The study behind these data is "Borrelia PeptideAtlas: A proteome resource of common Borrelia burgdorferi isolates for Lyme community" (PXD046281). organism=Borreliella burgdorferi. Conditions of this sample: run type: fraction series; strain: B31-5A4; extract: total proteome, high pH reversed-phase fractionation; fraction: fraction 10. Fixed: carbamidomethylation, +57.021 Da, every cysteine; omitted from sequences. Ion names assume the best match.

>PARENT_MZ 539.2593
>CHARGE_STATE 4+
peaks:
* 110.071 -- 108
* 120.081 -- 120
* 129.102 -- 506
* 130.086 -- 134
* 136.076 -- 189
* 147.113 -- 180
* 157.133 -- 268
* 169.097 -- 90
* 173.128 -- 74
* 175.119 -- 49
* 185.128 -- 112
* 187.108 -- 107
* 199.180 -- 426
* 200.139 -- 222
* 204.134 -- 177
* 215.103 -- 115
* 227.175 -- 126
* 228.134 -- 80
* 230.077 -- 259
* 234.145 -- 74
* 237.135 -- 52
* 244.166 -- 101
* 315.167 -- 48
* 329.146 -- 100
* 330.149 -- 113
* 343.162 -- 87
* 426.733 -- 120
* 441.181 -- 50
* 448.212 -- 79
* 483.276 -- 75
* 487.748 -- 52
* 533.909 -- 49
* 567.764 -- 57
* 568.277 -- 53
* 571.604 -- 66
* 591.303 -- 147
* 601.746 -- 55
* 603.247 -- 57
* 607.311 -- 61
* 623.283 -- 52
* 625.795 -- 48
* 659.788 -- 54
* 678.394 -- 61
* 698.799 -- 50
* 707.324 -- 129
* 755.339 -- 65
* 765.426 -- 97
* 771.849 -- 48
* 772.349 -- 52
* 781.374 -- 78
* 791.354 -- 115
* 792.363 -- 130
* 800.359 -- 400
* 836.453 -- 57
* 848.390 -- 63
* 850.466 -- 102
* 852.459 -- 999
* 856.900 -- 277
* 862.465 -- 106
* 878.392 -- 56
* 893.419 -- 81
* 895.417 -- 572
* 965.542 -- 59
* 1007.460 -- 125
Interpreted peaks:
147.113 → y1 +K
204.134 → y2 +G
792.363 → y8
893.419 → y9 +T
1007.460 → y10 +N
568.277 → y11(2+) +K
625.795 → y12(2+) +D
707.324 → y13(2+) +Y
771.849 → y14(2+) +E
800.359 → y15(2+) +G
533.909 → y15(3+)
856.900 → y16(2+) +I
571.604 → y16(3+)
215.103 → b2 +VD
329.146 → b3 +N
129.102 → y1-H2O
130.086 → y1-NH3
791.354 → y15-H2O(2+)
848.390 → y16-NH3(2+)
187.108 → a2
315.167 → int KAD
343.162 → int DNI
136.076 → imm(Y)
772.349 → y14(2+) 13C
Possible identities:
  VDNIIGEYDKNTGGCKADGK: very strong, 99%
Mods: only the fixed ones; Chemical formula: C89H144N26O34S; Monoisotopic mass: 2153.0059 Da; Precursor mass error: +1.0 ppm; Backbone bonds with an ion: 13 of 19; Observed mass: 2153.008 Da; Order taken from the database: V1-D2, G13-D18